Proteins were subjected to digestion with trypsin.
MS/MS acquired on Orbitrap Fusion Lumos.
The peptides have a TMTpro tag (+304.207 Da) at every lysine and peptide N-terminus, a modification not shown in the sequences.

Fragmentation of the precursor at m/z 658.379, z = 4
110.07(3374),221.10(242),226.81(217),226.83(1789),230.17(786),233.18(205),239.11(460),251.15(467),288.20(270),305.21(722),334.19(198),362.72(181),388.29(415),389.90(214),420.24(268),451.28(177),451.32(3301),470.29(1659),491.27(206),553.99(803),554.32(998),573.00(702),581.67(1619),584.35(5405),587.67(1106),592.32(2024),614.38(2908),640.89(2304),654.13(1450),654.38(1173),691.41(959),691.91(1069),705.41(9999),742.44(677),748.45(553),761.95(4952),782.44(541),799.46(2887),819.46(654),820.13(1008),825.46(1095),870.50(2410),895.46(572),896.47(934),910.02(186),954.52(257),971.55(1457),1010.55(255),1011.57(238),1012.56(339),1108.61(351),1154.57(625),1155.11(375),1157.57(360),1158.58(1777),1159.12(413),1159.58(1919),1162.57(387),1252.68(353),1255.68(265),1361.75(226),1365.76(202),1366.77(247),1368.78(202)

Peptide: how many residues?
It contains 15 residues.

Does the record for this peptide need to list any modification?
No modifications to list.

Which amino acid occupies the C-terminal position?
Lysine, symbol K.

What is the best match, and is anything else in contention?
1. SKDIDIELHTAGQYK - 99%

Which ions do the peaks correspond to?
110.07 → Imm-H
221.10 → int HT-H2O
239.11 → int HT
251.15 → int LH
305.21 → cleaved tag
451.32 → y1
470.29 → b3²⁺
553.99 → b9³⁺
554.32 → b9³⁺ M+1
584.35 → b5²⁺
587.67 → b10³⁺
614.38 → y2
640.89 → b6²⁺
654.13 → precursor-NH3⁴⁺
654.38 → precursor-NH3⁴⁺ M+1
705.41 → b7²⁺
742.44 → y3
761.95 → b8²⁺
782.44 → y4-NH3
799.46 → y4
870.50 → y5
895.46 → y13-NH3²⁺
954.52 → y6-NH3
971.55 → y6
1108.61 → y7

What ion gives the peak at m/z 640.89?
The ion b6²⁺ gives the peak at m/z 640.89; it corresponds to the first 6 residues (SKDIDI), charge 2+.

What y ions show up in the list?
y1, y2, y3, y4, y5, y6 and y7.

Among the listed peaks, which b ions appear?
b3, b5, b6, b7, b8, b9 and b10.

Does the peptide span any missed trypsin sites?
1 (after K2).